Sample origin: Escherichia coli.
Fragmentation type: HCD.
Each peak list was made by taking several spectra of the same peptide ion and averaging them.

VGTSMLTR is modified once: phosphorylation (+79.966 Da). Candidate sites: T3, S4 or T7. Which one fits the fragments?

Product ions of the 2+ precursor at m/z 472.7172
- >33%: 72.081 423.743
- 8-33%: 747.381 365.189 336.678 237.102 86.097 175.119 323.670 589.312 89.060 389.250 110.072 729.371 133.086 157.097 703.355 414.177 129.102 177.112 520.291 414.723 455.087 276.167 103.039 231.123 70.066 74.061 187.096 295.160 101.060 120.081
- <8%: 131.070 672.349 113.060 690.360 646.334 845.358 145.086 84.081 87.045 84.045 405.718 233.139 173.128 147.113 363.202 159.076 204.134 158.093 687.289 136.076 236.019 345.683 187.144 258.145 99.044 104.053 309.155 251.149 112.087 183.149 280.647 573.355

The site is S4, that is, VGTS[+79.9663]MLTR. The assignment to S4 agrees with b3 at 258.145 and y5 at 687.289, while the assignment to T3 does not. y2 at 276.167, y3 at 389.250 and y4 at 520.291 can be explained by S4 but not by T7.

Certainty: 0.99
Annotated peaks:
- y1, 175.119
- y2, 276.167
- y3, 389.250
- y4, 520.291
- y5, 687.289
- y7, 845.358
- b2, 157.097
- b3, 258.145
- y1-NH3, 158.093
- y5-H3PO4, 589.312
- y5-H3PO4(2+), 295.160
- y6-H3PO4, 690.360
- y6-H3PO4(2+), 345.683
- y7-H3PO4, 747.381
- y7-H2O(2+), 414.177
- a2, 129.102
- int. GT, 159.076
- Imm-V, 72.081
- Imm-T, 74.061
- Imm-L/I, 86.097
- Imm-M, 104.053
- Imm-R-NH3, 112.087